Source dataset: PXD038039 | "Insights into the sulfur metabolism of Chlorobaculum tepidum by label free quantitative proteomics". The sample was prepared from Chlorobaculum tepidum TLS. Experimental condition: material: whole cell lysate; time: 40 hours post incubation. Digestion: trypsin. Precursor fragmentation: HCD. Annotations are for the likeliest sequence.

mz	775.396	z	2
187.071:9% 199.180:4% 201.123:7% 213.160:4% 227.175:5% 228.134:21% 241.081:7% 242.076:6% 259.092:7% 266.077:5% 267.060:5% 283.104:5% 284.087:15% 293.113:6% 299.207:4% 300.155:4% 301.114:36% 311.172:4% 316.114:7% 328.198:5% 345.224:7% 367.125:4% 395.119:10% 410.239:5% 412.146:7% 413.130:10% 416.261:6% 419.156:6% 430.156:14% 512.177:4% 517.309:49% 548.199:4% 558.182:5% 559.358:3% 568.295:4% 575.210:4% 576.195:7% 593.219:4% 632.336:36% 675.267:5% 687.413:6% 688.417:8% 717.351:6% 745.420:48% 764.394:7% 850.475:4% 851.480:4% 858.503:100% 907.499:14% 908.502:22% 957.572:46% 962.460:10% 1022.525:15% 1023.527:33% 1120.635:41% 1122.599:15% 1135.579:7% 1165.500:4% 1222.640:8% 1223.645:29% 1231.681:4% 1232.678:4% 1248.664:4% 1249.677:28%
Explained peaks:
345.22 y3 +GLR
416.26 y4 +A
517.31 y5 +T
632.34 y6 +D
745.42 y7 +I
858.50 y8 +L
957.57 y9 +V
1120.64 y10 +Y
1249.68 y11 +E
301.11 b3 +NGE
430.16 b4 +E
593.22 b5 +Y
328.20 y3-NH3
283.10 b3-H2O
284.09 b3-NH3
412.15 b4-H2O
413.13 b4-NH3
575.21 b5-H2O
576.20 b5-NH3
675.27 b6-NH3
187.07 GE internal
199.18 LI-CO internal
213.16 VL internal
227.18 LI internal
241.08 EE-H2O internal
259.09 EE internal
293.11 EY internal
316.11 GEE internal
Top candidate: NGEEYVLIDTAGLR [99%]
Mods: none
Molecular formula: C67H108N18O24
Theoretical neutral mass: 1548.7784 Da
Cleavages seen: 9 of 13
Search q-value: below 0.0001
Observed mass: 1548.777 Da
Order taken from the database: N1-E3, G12-R14
Probably co-isolated: GGLVTVDGYGAGIITR (2+), giving b3 228.13, y5 559.36, y7 687.41, y8 850.48, y9 907.50, y10 1022.53, y12 1222.64